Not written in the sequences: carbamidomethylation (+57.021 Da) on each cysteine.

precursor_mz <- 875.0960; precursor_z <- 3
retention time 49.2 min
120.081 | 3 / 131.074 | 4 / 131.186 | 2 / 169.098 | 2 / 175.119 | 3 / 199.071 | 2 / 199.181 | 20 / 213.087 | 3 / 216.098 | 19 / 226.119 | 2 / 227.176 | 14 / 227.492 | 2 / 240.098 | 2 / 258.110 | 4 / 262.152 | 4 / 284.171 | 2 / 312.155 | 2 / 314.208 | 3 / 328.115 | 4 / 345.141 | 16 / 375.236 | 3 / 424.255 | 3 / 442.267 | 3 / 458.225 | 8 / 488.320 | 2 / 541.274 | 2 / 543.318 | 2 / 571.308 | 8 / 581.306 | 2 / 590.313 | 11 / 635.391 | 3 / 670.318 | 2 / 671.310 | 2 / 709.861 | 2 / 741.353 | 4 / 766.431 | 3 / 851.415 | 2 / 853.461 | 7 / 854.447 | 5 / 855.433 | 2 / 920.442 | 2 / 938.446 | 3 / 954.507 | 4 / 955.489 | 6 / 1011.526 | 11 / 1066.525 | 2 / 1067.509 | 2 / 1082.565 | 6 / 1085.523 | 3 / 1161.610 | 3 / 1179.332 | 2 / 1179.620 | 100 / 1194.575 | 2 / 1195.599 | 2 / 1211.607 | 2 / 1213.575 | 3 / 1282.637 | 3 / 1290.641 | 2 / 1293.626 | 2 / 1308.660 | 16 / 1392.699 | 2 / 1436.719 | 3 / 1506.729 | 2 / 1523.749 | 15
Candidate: VPDPALEESFQQAQQTLAEEQHK - probable
Mods: none | Chemical formula: C113H175N31O41 | Calculated monoisotopic mass: 2622.2562 Da | Precursor error: +3.8 ppm | Backbone bonds with an ion: 13 of 22 | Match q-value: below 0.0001 | Protein match: Periplakin (PPL, F1N2K8) | Location: 1053-1075 | Species: Bos taurus | Neutral mass: 2622.266 Da | Residues whose order the peaks leave open: V1-D3, P4-E8, E20-Q21, H22-K23
Peaks accounted for: {"y2": 284.171, "y4": 541.274, "y5": 670.318, "y6": 741.353, "y7": 854.447, "y8": 955.489, "y10": 1211.607, "y11": 1282.637, "b3": 312.155, "b8": 851.415, "b9": 938.446, "b10": 1085.523, "b11": 1213.575, "y9-NH3": 1066.525, "y10-NH3": 1194.575, "y12-H2O": 1392.699, "b9-H2O": 920.442, "b10-H2O": 1067.509, "immonium F": 120.081}
Apparently also in the isolation window: IISQEPAGTSMFLLSR/2 at m/z 875.47, with y1 175.119, b2 227.176, y2 262.152, b3 314.208, y3 375.236, b4 442.267, y4 488.320, b5 571.308, y5 635.391, y6 766.431, y7 853.461, y8 954.507, y9 1011.526, y10 1082.565, y11 1179.620, y12 1308.660, y13 1436.719, y14 1523.749

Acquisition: Organism of origin: Bos taurus. Sample details: strain: Holstein; material: rumen epithelium. The protein sample was treated with trypsin for digestion. How were the spectra acquired? On Q Exactive HF, using HCD.